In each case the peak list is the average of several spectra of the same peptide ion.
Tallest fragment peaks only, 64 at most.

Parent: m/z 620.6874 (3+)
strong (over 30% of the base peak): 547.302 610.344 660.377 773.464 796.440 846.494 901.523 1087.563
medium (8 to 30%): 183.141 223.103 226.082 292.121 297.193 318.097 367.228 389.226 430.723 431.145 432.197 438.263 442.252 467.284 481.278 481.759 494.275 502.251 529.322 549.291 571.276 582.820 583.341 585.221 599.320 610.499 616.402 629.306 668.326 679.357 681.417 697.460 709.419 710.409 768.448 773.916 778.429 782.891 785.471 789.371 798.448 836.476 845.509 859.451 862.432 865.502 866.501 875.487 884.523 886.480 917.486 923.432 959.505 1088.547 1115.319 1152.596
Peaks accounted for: 901.523 = y9 | 660.377 = y6 | 796.440 = b8 | 610.344 = b6 | 773.464 = y7 | 1087.563 = b11 | 547.302 = y5 | 389.226 = y3 | 778.429 = b8-H2O | 442.252 = y4-H2O | 959.505 = b9 | 292.121 = int YGA | 709.419 = b7 | 768.448 = a8 | 681.417 = a7
Potential peptides: {"GLKPDVVSYGALLSALEK": "90%"}
Bonds covered: 8 of 17; Residues whose order the peaks leave open: G1-V6, G10-A11, S14-A15, L16-K18

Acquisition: Source organism: Zea mays. The fragments were produced by CID.